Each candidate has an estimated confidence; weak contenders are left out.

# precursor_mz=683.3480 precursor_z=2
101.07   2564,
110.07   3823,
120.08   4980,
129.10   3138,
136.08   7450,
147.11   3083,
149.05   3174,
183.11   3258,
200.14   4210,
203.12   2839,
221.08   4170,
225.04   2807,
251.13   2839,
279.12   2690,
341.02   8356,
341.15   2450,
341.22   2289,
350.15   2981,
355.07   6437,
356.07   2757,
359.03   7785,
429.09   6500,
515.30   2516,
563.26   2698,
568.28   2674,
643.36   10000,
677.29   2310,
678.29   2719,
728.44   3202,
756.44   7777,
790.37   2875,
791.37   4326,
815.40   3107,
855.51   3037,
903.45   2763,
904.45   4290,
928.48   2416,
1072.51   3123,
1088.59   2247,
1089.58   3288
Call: FMALLIDSNEGR
How sure: fairly confident
Alternatives: nothing close
Modifications: none
Monoisotopic mass: 1364.6758 Da
Mass error: +4.1 ppm
Explained intensity: 12%
Organism: Saccharomyces cerevisiae
Assignments: [(677.29, "y(6)"), (790.37, "y(7)"), (903.45, "y(8)"), (279.12, "b(2)"), (350.15, "b(3)"), (120.08, "immonium F")]

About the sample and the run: Taxonomy: Saccharomyces cerevisiae. The sample was digested using trypsin. Spectra were acquired by HCD fragmentation.